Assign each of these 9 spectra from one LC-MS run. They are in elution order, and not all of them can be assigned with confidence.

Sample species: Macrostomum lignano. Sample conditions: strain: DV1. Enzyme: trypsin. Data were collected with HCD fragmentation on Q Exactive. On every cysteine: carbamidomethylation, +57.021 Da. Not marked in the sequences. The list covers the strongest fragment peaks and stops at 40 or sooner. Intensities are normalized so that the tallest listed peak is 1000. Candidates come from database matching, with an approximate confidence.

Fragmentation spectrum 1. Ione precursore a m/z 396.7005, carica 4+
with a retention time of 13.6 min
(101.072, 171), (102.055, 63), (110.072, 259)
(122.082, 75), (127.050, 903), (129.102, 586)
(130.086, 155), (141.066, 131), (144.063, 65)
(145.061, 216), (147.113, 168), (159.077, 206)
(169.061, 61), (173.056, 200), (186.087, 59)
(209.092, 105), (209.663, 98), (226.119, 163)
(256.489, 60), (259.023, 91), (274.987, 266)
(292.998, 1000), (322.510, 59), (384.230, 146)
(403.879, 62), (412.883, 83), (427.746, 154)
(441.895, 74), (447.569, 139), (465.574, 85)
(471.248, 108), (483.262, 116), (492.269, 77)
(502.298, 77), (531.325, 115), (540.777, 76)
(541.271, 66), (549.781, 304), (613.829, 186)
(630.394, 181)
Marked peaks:
y1	147.113
y4	531.325
y5	630.394
y6++	384.230
y6+++	256.489
y7++	427.746
y8++	492.269
y9++	549.781
y10++	613.829
y11+++	447.569
y12+++	471.248
b2	173.056
y1-H2O	129.102
y1-NH3	130.086
y8-H2O++	483.262
y9-H2O++	540.777
y9-NH3++	541.271
a2	145.061
Imm-E	102.055
Imm-H	110.072
Match: GDANKDESHVRVEK
How sure: confident
Explained intensity: 47% | Neutral mass: 1582.773 Da

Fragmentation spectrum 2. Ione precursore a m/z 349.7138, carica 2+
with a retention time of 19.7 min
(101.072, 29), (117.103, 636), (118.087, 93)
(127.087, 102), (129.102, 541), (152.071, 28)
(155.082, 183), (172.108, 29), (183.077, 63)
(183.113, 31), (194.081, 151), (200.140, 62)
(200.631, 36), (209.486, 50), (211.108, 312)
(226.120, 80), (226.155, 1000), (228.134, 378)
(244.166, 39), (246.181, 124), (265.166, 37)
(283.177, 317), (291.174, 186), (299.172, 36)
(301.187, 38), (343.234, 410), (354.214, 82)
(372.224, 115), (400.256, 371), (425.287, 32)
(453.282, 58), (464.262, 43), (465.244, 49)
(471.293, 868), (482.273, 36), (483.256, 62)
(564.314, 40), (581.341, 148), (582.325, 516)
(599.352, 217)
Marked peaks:
y1	118.087
y2	246.181
y3	343.234
y4	400.256
y4++	200.631
y5	471.293
y6	599.352
b2	228.134
b3	299.172
b6	581.341
b6++	291.174
y6-NH3	582.325
b2-NH3	211.108
b6-NH3	564.314
a2	200.140
GP-CO internal	127.087
GP internal	155.082
AGP internal	226.120
PK internal	226.155
GPK internal	283.177
AGPK internal	354.214
Imm-Q	101.072
Match: VQAGPKV
How sure: confident
Explained intensity: 73% | Neutral mass: 697.413 Da

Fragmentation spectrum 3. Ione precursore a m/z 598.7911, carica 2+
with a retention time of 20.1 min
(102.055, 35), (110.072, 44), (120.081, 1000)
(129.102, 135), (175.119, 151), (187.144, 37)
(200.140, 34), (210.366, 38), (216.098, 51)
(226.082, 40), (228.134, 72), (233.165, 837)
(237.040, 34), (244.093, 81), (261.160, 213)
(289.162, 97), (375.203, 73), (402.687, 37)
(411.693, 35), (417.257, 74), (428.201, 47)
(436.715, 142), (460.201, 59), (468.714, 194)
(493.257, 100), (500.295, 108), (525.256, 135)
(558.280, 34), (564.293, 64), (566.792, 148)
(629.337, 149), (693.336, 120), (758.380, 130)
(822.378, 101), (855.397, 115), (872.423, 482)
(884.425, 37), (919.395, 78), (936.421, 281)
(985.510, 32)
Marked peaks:
y1	175.119
y2	289.162
y3	417.257
y4	564.293
y5	693.336
y6	822.378
y6++	411.693
y7	936.421
y7++	468.714
y8++	525.256
b2	261.160
b3	375.203
y4-CH4SO	500.295
y5-CH4SO	629.337
y6-CH4SO	758.380
y6-H2O++	402.687
y7-CH4SO	872.423
y7-NH3	919.395
y7-CH4SO++	436.715
y7-NH3++	460.201
y8-CH4SO	985.510
y8-CH4SO++	493.257
a2	233.165
precursor-CH4SO++	566.792
LN-CO internal	200.140
NE-CO internal	216.098
NE-H2O internal	226.082
LN internal	228.134
NE internal	244.093
Imm-E	102.055
Imm-F	120.081
Match: FLNEEM(+15.99)KNR
How sure: confident
Explained intensity: 91% | Neutral mass: 1195.568 Da

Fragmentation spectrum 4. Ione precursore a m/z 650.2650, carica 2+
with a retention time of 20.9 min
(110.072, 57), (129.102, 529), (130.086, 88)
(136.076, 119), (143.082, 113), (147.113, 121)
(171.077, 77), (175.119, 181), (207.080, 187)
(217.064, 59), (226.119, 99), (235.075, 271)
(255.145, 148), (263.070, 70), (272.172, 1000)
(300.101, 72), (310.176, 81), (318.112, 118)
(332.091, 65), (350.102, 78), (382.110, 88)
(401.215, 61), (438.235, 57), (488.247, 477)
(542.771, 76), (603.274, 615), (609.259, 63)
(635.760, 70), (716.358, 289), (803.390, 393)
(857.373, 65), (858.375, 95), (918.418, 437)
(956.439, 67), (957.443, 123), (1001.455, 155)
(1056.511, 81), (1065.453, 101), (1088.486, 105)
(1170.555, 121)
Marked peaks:
y1	175.119
y2	272.172
y3	401.215
y4	488.247
y5	603.274
y6	716.358
y7	803.390
y8	918.418
y9	1065.453
b2	235.075
b3	382.110
y2-NH3	255.145
y9-CH4SO	1001.455
y10-CH4SO	1088.486
b2-CH4SO	171.077
b2-H2O	217.064
b3-CH4SO	318.112
a2	207.080
M(+15.99)D internal	263.070
SM(+15.99)D-H2O internal	332.091
SM(+15.99)D internal	350.102
Match: M(+15.99)SM(+15.99)DSIDSEPR
How sure: confident
Explained intensity: 70% | Neutral mass: 1298.515 Da

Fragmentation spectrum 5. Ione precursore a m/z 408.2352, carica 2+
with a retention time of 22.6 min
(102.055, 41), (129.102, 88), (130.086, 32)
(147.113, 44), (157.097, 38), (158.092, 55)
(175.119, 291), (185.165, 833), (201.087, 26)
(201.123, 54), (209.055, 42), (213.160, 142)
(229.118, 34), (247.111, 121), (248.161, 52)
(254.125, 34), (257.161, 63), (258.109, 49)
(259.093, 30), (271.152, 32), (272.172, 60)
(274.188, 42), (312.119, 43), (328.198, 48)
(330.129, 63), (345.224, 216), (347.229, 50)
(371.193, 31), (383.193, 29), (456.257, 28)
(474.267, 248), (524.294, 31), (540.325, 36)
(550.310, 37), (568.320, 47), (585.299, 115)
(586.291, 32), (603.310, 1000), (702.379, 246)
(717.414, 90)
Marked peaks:
y1	175.119
y2	274.188
y3	345.224
y4	474.267
y5	603.310
y6	702.379
b2	213.160
y1-NH3	158.092
y2-NH3	257.161
y3-NH3	328.198
y4-H2O	456.257
y5-H2O	585.299
a2	185.165
EA internal	201.087
VE-CO internal	201.123
VE internal	229.118
EE internal	259.093
EEA-H2O internal	312.119
EEA internal	330.129
Imm-E	102.055
Match: LVEEAVR
How sure: confident
Explained intensity: 79% | Neutral mass: 814.456 Da

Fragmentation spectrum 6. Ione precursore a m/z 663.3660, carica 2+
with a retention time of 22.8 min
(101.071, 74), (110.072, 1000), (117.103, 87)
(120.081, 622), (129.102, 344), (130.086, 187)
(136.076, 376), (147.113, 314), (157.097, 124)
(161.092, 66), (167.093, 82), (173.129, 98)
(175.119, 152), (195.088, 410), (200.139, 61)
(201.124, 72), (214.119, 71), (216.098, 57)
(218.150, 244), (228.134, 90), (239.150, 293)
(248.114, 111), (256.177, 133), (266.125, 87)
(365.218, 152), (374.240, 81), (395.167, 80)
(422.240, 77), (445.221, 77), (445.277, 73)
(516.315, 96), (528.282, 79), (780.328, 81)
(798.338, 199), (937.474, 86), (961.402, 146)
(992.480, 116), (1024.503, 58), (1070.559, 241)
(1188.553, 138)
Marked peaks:
y1	175.119
y10	1070.559
b2	256.177
b2-NH3	239.150
Imm-Q	101.071
Match: VRPAELSQAAQR
How sure: tentative
Neutral mass: 1324.717 Da
Another precursor seems to contribute: HGAETSSQYFAK (2+), giving y1 147.113, b2 195.088, y2 218.150, b3 266.125, y3 365.218, b4 395.167, y4 528.282, b8 798.338, b9 961.402, y11 1188.553

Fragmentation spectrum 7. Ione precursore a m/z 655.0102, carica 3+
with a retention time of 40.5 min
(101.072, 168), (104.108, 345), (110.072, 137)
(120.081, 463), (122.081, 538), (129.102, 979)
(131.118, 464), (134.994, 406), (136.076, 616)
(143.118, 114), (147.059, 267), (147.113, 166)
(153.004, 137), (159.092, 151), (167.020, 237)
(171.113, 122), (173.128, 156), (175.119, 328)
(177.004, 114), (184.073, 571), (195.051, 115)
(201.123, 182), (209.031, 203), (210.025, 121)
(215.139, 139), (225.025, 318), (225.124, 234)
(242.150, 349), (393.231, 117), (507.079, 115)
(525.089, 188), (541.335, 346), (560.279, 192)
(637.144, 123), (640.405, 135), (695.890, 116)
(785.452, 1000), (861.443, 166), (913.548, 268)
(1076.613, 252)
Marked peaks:
y1	175.119
y7	785.452
y7++	393.231
y8	913.548
y9	1076.613
y12++	695.890
y15++	861.443
b2	242.150
b2-NH3	225.124
Imm-Q	101.072
Imm-Y	136.076
Match: LQESDSNLYKPALESLR
How sure: fairly confident
Explained intensity: 32% | Neutral mass: 1962.009 Da

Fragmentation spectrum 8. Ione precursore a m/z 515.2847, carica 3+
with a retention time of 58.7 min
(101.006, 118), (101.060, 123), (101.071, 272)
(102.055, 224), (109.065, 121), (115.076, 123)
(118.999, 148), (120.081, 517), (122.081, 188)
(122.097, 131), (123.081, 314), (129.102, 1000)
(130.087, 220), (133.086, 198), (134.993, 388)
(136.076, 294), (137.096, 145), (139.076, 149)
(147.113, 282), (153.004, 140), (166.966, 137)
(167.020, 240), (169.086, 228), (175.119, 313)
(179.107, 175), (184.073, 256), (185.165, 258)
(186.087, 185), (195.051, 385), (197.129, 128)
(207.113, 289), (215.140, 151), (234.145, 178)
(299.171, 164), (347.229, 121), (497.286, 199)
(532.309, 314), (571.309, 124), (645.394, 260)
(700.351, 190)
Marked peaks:
y1	147.113
y2	234.145
y3	347.229
y5	532.309
y6	645.394
b5	571.309
b6	700.351
y1-H2O	129.102
y1-NH3	130.087
Imm-Q	101.071
Imm-E	102.055
Match: KLEEAEAQLGQLSK
How sure: confident
Explained intensity: 34% | Neutral mass: 1542.832 Da

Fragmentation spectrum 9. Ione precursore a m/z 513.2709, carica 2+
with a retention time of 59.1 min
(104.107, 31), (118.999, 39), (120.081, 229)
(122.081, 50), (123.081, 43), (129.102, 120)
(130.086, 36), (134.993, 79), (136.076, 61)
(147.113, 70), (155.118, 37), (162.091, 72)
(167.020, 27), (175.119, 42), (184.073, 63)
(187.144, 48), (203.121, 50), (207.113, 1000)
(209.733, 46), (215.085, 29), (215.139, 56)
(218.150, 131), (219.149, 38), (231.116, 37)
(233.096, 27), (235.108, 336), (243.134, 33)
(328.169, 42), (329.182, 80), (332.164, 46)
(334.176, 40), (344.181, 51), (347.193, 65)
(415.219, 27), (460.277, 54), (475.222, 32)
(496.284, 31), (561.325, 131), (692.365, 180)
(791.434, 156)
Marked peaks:
y1	147.113
y2	218.150
y3	347.193
y4	460.277
y5	561.325
y6	692.365
y7	791.434
b2	235.108
b3	334.176
y1-H2O	129.102
y1-NH3	130.086
y3-H2O	329.182
a2	207.113
TL-CO internal	187.144
VM-CO internal	203.121
MT-H2O internal	215.085
TL internal	215.139
VM internal	231.116
MT internal	233.096
LE internal	243.134
VMT internal	332.164
TLE internal	344.181
TLEA internal	415.219
MTLE internal	475.222
Imm-F	120.081
Match: SFVMTLEAK
How sure: confident
Explained intensity: 81% | Neutral mass: 1024.527 Da